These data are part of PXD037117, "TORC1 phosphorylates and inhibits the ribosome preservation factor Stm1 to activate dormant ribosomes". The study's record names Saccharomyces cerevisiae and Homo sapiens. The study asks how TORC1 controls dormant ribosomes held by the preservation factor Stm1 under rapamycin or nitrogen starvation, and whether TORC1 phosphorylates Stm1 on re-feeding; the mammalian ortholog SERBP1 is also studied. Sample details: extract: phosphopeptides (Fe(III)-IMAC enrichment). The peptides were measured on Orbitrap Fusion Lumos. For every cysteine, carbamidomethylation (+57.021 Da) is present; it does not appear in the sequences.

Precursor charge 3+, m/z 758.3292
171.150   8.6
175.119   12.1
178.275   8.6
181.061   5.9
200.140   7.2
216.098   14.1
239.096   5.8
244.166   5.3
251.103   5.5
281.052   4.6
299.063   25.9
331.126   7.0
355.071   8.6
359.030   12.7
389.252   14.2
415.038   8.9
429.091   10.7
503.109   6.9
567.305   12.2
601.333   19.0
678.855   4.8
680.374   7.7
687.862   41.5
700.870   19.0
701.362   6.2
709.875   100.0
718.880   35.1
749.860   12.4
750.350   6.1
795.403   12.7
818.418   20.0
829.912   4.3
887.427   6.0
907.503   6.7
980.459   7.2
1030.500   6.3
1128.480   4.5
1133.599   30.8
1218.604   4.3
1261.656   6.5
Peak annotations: 1133.599 = y9, 216.098 = b2, 795.403 = y15(2+), 567.305 = y9(2+), 175.119 = y1, 680.374 = y5, 980.459 = y19-H3PO4(2+), 331.126 = b3, 907.503 = y7, 1261.656 = y11, 887.427 = y17-H3PO4(2+), 829.912 = y16-H3PO4(2+)
Proposed sequence: SQDADS[Phospho]PGSSGAPENLTFKER
Reliability: 95%
Modifications: phosphorylation on S6; Molecular formula: C90H142N27O40P; Monoisotopic mass: 2271.9645 Da; Mass error: +0.6 ppm